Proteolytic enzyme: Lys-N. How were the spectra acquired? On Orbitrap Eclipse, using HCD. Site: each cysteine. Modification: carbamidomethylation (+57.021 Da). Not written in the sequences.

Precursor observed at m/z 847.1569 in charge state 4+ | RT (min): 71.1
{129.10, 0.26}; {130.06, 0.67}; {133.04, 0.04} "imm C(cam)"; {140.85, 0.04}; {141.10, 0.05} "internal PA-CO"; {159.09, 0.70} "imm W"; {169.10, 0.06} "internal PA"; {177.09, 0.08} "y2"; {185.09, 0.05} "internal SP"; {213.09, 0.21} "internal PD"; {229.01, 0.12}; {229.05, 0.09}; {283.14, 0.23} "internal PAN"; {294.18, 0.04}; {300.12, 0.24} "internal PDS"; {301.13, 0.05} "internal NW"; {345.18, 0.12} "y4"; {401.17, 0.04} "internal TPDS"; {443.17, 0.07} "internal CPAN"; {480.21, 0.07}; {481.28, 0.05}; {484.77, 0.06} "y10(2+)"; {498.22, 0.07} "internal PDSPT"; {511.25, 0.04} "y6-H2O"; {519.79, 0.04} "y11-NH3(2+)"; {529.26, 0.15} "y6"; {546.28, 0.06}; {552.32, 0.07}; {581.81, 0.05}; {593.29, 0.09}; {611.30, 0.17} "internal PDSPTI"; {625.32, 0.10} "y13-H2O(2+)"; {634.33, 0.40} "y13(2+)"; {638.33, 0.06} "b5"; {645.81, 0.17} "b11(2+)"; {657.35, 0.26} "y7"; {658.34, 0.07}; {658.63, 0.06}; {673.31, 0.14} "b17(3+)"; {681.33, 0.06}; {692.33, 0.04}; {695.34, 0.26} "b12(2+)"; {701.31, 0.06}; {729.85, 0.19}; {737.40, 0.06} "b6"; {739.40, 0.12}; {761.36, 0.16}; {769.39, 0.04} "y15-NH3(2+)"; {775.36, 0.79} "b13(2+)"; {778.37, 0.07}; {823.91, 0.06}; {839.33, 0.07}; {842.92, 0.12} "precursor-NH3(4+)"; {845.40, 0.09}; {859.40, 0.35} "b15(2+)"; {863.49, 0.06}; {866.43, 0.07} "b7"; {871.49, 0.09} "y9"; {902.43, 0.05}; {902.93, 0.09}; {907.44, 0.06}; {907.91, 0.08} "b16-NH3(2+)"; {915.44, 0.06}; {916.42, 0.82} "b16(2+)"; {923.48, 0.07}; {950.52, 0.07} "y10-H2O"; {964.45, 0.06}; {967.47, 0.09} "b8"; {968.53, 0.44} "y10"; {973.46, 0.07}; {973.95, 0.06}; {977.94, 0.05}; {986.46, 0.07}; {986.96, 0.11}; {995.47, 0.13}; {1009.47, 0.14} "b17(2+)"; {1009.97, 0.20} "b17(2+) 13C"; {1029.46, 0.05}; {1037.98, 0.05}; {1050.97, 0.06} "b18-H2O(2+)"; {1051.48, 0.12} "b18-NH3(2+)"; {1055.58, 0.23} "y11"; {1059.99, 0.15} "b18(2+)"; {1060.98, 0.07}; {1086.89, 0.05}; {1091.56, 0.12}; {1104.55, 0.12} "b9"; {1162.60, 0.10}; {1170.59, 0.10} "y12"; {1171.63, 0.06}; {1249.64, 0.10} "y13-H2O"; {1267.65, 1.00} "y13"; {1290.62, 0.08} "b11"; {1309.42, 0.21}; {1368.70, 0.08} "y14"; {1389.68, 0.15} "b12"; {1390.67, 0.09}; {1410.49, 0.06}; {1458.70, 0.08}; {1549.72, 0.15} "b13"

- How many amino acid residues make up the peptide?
  It has 31 residues.

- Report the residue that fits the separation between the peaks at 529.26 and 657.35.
  Between the peaks lies a gap of 128.09, matching lysine (K), for which the residue mass is 128.09.

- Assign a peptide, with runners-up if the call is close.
  KAFQYVETHGEVCPANWTPDSPTIKPSPAAS (prob. 0.99)

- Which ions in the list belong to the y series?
  y2, y4, y6, y7, y9, y10, y11, y12, y13 and y14.

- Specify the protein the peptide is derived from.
  Thioredoxin-dependent peroxide reductase, mitochondrial (PRDX3, P30048), residues 217 to 247.